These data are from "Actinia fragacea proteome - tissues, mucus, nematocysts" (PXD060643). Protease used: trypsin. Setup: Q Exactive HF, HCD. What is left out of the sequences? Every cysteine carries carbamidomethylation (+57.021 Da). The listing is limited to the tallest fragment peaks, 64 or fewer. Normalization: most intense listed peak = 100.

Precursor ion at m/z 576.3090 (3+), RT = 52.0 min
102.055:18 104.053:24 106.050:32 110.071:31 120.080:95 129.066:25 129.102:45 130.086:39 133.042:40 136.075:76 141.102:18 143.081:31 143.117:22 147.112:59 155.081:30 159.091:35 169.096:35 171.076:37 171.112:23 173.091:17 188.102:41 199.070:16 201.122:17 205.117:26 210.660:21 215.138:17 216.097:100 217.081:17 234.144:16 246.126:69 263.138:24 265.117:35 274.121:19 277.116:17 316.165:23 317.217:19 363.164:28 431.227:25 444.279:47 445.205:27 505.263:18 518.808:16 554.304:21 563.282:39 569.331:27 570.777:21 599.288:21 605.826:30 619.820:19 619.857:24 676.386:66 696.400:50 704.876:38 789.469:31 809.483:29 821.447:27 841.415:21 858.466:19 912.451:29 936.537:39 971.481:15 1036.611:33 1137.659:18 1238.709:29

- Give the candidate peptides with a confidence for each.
  NTCITTGGLLHLEGLK
Probability correct: 99%

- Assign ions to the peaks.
  147.112 (y1+), 317.217 (y3+), 696.400 (y6+), 809.483 (y7+), 1036.611 (y10+), 518.808 (y10++), 1137.659 (y11+), 569.331 (y11++), 1238.709 (y12+), 619.857 (y12++), 216.097 (b2+), 129.102 (y1-H2O+), 130.086 (y1-NH3+), 199.070 (b2-NH3+), 188.102 (a2+), 102.055 (immonium E), 110.071 (immonium H), 133.042 (immonium C(cam))

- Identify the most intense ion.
  At m/z 216.097 the ion is b2+, which denotes the first 2 residues (NT), charge 1+.